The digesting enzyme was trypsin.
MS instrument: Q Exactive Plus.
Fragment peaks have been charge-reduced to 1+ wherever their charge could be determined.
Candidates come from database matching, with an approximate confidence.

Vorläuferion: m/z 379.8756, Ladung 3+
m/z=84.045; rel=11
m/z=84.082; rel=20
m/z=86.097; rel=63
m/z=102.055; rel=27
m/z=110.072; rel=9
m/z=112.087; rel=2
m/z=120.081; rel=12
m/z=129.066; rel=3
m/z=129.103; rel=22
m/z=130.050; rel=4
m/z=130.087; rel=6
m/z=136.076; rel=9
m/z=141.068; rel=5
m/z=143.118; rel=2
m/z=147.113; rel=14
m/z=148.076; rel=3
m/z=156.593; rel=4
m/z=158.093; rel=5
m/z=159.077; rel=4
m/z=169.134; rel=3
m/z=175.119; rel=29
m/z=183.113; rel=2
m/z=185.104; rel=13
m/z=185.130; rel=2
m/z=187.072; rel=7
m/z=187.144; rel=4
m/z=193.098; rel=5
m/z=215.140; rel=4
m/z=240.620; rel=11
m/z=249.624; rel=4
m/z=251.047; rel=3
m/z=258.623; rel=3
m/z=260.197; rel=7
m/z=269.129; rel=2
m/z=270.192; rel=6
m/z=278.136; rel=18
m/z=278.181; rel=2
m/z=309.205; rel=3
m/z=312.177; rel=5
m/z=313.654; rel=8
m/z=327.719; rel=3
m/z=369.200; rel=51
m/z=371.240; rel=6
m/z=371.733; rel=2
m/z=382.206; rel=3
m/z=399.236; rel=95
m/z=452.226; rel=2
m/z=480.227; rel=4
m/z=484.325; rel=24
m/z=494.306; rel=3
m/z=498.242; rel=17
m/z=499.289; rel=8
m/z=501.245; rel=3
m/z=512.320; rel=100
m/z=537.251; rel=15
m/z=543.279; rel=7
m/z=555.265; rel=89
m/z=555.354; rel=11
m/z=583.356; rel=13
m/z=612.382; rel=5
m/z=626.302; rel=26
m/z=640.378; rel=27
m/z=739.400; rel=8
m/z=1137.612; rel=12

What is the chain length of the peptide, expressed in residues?
The peptide has 10 residues.

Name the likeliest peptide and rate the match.
RLELAGEGHR [near certain]

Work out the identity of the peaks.
84.045 (imm E-H2O) | 86.097 (imm L/I) | 102.055 (imm E) | 110.072 (imm H) | 112.087 (imm R-NH3) | 129.066 (internal AG) | 156.593 (y2++) | 158.093 (y1-NH3) | 159.077 (internal GE-CO) | 175.119 (y1) | 185.104 (y3++) | 185.130 (internal LA) | 187.072 (internal GE) | 240.620 (y4-H2O++) | 249.624 (y4++) | 269.129 (y5-H2O++) | 270.192 (b2) | 278.136 (y5++) | 312.177 (y2) | 313.654 (y6++) | 369.200 (y3) | 371.240 (a3) | 382.206 (b3-NH3) | 399.236 (b3) | 480.227 (y4-H2O) | 484.325 (a4) | 494.306 (b4-H2O) | 498.242 (y4) | 512.320 (b4) | 537.251 (y5-H2O) | 555.265 (y5) | 583.356 (b5) | 612.382 (a6) | 626.302 (y6) | 640.378 (b6) | 1137.612 (p)

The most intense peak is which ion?
The peak at m/z 512.320 comes from b4, that is, the first 4 residues (RLEL), charge 1+.

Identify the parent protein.
Starch-binding associating with outer membrane (SAMN05444388_101373, A0A1M5GES7), residues 457 to 466.

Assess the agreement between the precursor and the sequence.
Against the calculated m/z of 379.8756, the error is -0.1 ppm.

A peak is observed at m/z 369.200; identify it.
The signal at m/z 369.200 corresponds to y3, namely the last 3 residues (GHR), charge 1+.